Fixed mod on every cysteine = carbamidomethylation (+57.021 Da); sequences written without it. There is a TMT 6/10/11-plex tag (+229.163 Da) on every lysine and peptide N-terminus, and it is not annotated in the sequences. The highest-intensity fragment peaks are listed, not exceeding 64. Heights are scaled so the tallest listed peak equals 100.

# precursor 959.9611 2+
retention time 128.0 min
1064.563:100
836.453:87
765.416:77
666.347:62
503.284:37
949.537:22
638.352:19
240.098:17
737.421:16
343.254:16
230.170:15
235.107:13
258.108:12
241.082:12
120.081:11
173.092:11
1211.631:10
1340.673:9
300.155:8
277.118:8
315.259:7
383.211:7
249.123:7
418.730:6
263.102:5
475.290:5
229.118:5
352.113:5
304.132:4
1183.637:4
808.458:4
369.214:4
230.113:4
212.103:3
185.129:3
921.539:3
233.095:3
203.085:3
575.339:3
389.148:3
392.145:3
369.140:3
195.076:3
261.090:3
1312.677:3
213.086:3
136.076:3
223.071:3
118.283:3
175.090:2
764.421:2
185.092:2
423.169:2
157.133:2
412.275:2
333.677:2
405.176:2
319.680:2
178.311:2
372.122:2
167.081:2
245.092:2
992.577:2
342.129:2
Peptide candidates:
#1 LCYVALDFEQEMAT | 99%
Formula: C82[13C]4H132N17[15N]O27S2 | Theoretical neutral mass: 1917.9055 Da | Bond coverage: 9 of 13 | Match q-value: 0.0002 | Order not fixed by the main ion series: Q10-T14
Matched peaks: 120.081 (imm F), 136.076 (imm Y), 157.133 (internal AL-CO), 173.092 (y(2)-H2O), 175.090 (internal MA-CO), 185.129 (internal AL), 203.085 (internal MA), 229.118 (internal LD), 230.113 (internal EQ-CO), 230.170 (tag ion), 233.095 (internal EM-CO), 235.107 (internal DF-CO), 240.098 (internal EQ-H2O), 249.123 (internal FE-CO), 258.108 (internal EQ), 261.090 (internal EM), 263.102 (internal DF), 277.118 (internal FE), 300.155 (internal ALD), 304.132 (y(3)-H2O), 315.259 (a(1)), 343.254 (b(1)), 389.148 (internal QEM), 392.145 (internal DFE), 405.176 (internal FEQ), 423.169 (internal CYV), 475.290 (a(2)), 503.284 (b(2)), 638.352 (a(3)), 666.347 (b(3)), 737.421 (a(4)), 765.416 (b(4)), 808.458 (a(5)), 836.453 (b(5)), 921.539 (a(6)), 949.537 (b(6)), 1064.563 (b(7)), 1183.637 (a(8)), 1211.631 (b(8)), 1312.677 (a(9)), 1340.673 (b(9))

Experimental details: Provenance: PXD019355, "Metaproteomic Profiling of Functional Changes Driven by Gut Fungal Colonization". Species of origin: Mus musculus. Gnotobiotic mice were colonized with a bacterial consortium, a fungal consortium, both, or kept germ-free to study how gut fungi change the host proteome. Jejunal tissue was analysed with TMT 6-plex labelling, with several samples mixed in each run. The sample: material: jejunal tissue. Digestion was done with trypsin. The measurements used Orbitrap Fusion Lumos as the mass spectrometer and HCD for fragmentation.